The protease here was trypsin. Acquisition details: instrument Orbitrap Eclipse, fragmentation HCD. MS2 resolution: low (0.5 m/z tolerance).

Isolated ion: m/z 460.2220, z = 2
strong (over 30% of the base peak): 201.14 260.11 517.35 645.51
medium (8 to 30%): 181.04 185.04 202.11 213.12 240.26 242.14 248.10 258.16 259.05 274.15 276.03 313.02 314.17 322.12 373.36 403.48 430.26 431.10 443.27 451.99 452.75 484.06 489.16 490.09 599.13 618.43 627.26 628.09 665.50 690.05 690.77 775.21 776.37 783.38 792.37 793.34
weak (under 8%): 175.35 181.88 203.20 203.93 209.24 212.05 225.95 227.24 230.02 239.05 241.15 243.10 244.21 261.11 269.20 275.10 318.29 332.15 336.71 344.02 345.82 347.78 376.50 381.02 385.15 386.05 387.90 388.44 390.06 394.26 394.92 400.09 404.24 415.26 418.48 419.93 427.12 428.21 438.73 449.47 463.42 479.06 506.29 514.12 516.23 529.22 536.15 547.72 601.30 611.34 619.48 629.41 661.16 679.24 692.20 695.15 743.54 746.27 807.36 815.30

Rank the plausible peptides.
KEDGSEVGV (prob. 0.95)

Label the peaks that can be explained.
b5 at 517.35, y3 at 274.15, b2 at 258.16, b4 at 430.26, b3 or b7 2+ at 373.36, y5 at 490.09, b2-H2O at 240.26

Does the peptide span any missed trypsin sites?
After K1; 1 in total.

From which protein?
Cullin-3 (Cul3, Q9JLV5), residues 569 to 577; it is shared, with other genes numbering 1.

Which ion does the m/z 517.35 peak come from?
It is b5 at m/z 517.35: the first 5 residues (KEDGS), charge 1+.